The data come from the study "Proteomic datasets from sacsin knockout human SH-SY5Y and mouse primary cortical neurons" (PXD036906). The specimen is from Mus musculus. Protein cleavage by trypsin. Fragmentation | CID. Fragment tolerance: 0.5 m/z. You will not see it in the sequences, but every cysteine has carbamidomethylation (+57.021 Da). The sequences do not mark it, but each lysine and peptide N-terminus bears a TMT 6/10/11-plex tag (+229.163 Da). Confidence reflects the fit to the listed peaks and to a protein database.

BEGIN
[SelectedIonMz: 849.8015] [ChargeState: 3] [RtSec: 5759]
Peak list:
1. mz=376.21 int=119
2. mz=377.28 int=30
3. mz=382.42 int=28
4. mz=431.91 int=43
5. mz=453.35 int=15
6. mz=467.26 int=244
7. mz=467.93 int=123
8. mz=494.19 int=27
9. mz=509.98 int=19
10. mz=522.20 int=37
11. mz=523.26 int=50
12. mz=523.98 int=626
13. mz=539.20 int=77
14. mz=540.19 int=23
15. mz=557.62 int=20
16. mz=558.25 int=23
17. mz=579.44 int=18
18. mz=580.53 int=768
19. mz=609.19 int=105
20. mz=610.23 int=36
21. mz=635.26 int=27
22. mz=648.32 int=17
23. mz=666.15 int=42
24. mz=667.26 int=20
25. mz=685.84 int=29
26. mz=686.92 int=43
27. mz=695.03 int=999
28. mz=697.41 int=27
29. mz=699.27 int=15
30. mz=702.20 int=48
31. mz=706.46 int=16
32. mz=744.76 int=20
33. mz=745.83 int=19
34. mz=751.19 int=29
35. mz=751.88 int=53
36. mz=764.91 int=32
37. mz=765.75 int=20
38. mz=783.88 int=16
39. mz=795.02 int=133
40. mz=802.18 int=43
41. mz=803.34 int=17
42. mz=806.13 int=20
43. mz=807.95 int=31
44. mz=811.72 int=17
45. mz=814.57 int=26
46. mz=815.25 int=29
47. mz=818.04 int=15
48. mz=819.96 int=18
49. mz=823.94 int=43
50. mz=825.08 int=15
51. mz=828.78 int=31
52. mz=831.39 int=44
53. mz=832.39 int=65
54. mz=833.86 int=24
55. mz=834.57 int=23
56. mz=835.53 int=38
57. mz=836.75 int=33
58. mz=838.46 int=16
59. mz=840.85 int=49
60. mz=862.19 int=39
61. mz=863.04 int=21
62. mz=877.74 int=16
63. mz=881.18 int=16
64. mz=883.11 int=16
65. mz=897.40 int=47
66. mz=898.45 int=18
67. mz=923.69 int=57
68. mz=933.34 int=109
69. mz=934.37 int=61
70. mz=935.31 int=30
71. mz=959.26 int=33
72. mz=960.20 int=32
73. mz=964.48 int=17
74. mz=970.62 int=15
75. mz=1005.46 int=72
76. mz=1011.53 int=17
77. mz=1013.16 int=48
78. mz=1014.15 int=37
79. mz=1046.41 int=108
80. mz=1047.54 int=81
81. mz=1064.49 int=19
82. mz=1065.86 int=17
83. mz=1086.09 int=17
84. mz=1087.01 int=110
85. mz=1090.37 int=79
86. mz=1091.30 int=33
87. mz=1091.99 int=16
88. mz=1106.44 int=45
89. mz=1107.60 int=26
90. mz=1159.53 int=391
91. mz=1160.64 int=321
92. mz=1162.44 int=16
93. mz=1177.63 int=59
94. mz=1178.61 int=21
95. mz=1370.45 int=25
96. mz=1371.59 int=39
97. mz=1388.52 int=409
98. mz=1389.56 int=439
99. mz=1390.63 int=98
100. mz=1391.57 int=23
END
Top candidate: VSSYPVALIPGQFQEYYK [99%]
Calculated mass: 2546.3827 Da; Precursor mass error: +0.0 ppm; Bond coverage: 10 of 17; Protein's organism: Mus musculus
Fragment assignments: y1 at 376.21; y1 isotope at 377.28; b7++ at 467.26; y2-NH3 at 522.20; y2 at 539.20; y2 isotope at 540.19; b9++ at 580.53; b4 at 666.15; b4 isotope at 667.26; y9++ at 695.03; y3 at 702.20; b13++ at 795.02; y11++ at 807.95; y4 at 831.39; b7 at 933.34; b7 isotope at 934.37; y5 at 959.26; b8 at 1046.41; b8 isotope at 1047.54; b17++ at 1087.01; y6 at 1106.44; y6 isotope at 1107.60; b9 at 1159.53; b9 isotope at 1160.64; y9 at 1388.52; y9 isotope at 1389.56